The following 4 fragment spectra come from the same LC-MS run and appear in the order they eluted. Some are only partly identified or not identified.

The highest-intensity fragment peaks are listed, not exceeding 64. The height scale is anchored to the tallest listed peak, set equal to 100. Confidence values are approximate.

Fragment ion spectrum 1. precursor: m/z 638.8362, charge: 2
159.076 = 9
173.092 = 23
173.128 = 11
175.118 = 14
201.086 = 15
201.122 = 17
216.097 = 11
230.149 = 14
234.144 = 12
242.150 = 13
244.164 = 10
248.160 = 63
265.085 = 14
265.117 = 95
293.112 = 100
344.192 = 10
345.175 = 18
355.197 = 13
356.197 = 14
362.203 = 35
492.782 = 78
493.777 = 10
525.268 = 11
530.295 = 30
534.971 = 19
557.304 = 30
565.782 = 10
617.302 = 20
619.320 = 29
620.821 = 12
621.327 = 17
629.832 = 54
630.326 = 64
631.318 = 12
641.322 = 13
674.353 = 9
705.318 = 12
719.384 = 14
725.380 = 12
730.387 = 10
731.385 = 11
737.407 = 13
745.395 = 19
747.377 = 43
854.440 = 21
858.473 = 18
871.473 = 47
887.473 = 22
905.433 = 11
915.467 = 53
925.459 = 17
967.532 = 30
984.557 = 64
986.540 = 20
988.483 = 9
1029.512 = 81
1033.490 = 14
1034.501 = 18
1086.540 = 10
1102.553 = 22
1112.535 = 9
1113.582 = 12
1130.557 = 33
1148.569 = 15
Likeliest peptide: YELGRQPANTK
Estimated confidence: confident
Theoretical neutral mass: 1275.6571 Da
Precursor mass error: +0.5 ppm
Explained intensity: 67%
Marked peaks: y2 (248.160) | y3 (362.203) | y5 (530.295) | y8 (871.473) | y9 (984.557) | y9^2 (492.782) | y10^2 (557.304) | b2 (293.112) | b5 (619.320) | b6 (747.377) | b8 (915.467) | b9 (1029.512) | b10 (1130.557) | b10^2 (565.782) | y2-18 (230.149) | y3-18 (344.192) | y3-17 (345.175) | y6-17 (641.322) | y8-17 (854.440) | y9-17 (967.532) | a2 (265.117) | a6 (719.384) | a8 (887.473) | precursor-18^2 (629.832) | precursor-17^2 (630.326) | internal-NT (216.097)

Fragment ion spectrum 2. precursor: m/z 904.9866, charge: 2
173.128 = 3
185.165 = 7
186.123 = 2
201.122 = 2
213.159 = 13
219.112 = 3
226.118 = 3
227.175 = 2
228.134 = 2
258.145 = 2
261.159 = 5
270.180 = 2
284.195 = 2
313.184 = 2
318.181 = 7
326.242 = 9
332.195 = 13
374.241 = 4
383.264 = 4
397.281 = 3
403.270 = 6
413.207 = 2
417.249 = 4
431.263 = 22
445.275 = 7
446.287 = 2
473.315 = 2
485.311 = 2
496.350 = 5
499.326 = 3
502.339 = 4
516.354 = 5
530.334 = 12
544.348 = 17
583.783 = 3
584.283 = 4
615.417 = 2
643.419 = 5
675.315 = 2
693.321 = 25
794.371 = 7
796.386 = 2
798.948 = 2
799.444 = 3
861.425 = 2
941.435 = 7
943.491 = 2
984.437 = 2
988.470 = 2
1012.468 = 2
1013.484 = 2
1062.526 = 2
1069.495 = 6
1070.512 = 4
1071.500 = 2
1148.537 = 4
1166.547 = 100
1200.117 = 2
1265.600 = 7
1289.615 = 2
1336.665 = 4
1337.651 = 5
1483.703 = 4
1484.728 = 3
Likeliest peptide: VILFAVPGAFTPTC[Carbamidomethyl]STK
Estimated confidence: confident
Theoretical neutral mass: 1807.9542 Da
Precursor mass error: +2.4 ppm
Explained intensity: 73%
Marked peaks: y6 (693.321) | y7 (794.371) | y8 (941.435) | y9 (1012.468) | y10 (1069.495) | y11 (1166.547) | y11^2 (583.783) | y12 (1265.600) | y13 (1336.665) | y14 (1483.703) | b2 (213.159) | b3 (326.242) | b4 (473.315) | b5 (544.348) | b6 (643.419) | y6-18 (675.315) | y11-18 (1148.537) | a2 (185.165) | a5 (516.354) | a6 (615.417) | internal-FA (219.112) | internal-PGA (226.118) | internal-IL (227.175) | internal-LF (261.159) | internal-FAV (318.181) | internal-LFA (332.195) | internal-ILF (374.241) | internal-LFAV (431.263) | y11^2 iso1 (584.283)

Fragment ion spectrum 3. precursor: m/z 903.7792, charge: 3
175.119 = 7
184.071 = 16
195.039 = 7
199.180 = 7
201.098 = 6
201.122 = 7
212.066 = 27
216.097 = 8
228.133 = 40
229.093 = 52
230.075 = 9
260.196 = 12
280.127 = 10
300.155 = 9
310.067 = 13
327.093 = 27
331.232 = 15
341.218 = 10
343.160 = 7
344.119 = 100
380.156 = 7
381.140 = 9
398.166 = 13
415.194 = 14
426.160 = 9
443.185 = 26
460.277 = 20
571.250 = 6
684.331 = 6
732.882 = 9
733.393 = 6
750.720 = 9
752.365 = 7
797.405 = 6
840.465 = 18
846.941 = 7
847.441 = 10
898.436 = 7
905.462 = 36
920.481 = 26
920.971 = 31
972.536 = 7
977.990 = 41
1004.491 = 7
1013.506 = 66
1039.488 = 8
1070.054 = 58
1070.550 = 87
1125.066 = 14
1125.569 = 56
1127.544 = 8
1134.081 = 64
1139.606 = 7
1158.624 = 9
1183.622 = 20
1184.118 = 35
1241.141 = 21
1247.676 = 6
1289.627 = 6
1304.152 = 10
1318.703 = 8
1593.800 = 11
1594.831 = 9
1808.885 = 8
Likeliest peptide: NNDVQLADFVESEYLREQVEAIK
Estimated confidence: probable
Theoretical neutral mass: 2708.3293 Da
Precursor mass error: -5.0 ppm
Explained intensity: 77%
Marked peaks: y2 (260.196) | y3 (331.232) | y4 (460.277) | y8 (972.536) | y12^2 (732.882) | y13 (1593.800) | y13^2 (797.405) | y14^2 (846.941) | y15^2 (920.481) | y16^2 (977.990) | y17^2 (1013.506) | y18^2 (1070.054) | y19^2 (1134.081) | y20^2 (1183.622) | y21^2 (1241.141) | b2 (229.093) | b3 (344.119) | b4 (443.185) | b5 (571.250) | b6 (684.331) | y17-18^2 (1004.491) | y19-18^2 (1125.066) | y19-17^2 (1125.569) | y22-17^2 (1289.627) | b2-17 (212.066) | b3-17 (327.093) | b4-17 (426.160) | a2 (201.098) | a4 (415.194) | internal-VQ (228.133) | internal-ND (230.075) | internal-LAD (300.155) | internal-VQL (341.218) | internal-DVQ (343.160) | y14^2 iso1 (847.441) | y18^2 iso1 (1070.550) | y20^2 iso1 (1184.118)

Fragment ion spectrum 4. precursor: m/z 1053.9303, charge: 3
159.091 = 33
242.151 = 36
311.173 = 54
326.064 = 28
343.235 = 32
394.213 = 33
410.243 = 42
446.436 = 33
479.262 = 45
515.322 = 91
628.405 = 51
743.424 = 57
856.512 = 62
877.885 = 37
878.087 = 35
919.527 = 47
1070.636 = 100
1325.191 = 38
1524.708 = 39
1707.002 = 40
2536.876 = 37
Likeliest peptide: QISNVPIHLSIYSPNVVDLTLIDLPGLTK
Estimated confidence: possible
Marked peaks: y5 (515.322) | y6 (628.405) | y7 (743.424) | y8 (856.512) | y10 (1070.636) | b2 (242.151) | y3-18 (343.235) | b3-18 (311.173) | internal-PNVV (410.243)

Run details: The origin of the sample is Nicotiana benthamiana. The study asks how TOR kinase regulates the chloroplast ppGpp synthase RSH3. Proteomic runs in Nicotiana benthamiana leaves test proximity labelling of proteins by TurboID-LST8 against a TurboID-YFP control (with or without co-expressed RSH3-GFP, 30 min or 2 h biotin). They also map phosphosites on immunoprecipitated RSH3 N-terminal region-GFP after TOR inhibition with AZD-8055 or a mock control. Agroinfiltrated leaves; biotin-labelled proteins enriched on streptavidin beads, or GFP-fusions immunoprecipitated with anti-GFP nanobody beads; on-bead or S-trap trypsin digestion; C18 nanoLC, Q Exactive Plus positive mode, top-10 DDA. The sample: material: leaf. The digesting enzyme was trypsin. The spectra were recorded with HCD fragmentation.